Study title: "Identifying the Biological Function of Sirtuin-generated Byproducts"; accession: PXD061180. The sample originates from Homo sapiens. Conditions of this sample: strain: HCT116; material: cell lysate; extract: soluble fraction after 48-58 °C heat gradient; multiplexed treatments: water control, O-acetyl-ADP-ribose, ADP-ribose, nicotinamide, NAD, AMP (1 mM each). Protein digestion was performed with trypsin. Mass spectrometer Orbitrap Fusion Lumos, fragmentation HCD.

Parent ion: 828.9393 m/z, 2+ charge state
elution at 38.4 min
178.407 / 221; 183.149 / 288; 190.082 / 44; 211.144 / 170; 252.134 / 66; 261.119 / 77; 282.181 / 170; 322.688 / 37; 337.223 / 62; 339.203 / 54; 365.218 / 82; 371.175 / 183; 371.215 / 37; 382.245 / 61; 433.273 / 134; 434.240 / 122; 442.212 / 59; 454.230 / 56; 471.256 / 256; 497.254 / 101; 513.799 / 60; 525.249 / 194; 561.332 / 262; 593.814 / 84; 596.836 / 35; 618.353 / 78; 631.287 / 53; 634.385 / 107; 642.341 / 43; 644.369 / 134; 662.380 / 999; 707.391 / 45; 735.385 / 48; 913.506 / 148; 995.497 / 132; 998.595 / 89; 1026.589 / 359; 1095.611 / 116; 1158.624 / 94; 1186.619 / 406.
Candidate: [TMTpro]-QQTPPGLC[Carbamidomethyl]PLAGN
Match confidence: near certain, 99%
Formula: C65[13C]7H118N18[15N]2O22S
Precursor mass error: +0.9 ppm
Matched intensity: 80%
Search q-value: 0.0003
From protein: Oligoribonuclease, mitochondrial (REXO2, Q9Y3B8)
Residues: 130-142
Protein's organism: Homo sapiens
Neutral mass: 1655.864 Da
Stretches of unproven order: P4-G6, P9-L10, G12-N13
Matched peaks: 183.149 [int. PL-CO]; 190.082 [y2]; 211.144 [int. PL]; 252.134 [int. PPG]; 261.119 [y3]; 282.181 [int. PLA]; 339.203 [int. PLAG]; 365.218 [int. PPGL]; 371.175 [int. LC[Carbamidomethyl]P]; 433.273 [b1]; 442.212 [int. C[Carbamidomethyl]PLA]; 454.230 [y5-NH3]; 471.256 [y5]; 525.249 [int. PPGLC[Carbamidomethyl]]; 561.332 [b2]; 631.287 [y6]; 634.385 [a3]; 644.369 [b3-H2O]; 662.380 [b3]; 913.506 [b6]; 995.497 [y10]; 998.595 [a7]; 1026.589 [b7]; 1158.624 [a8]; 1186.619 [b8]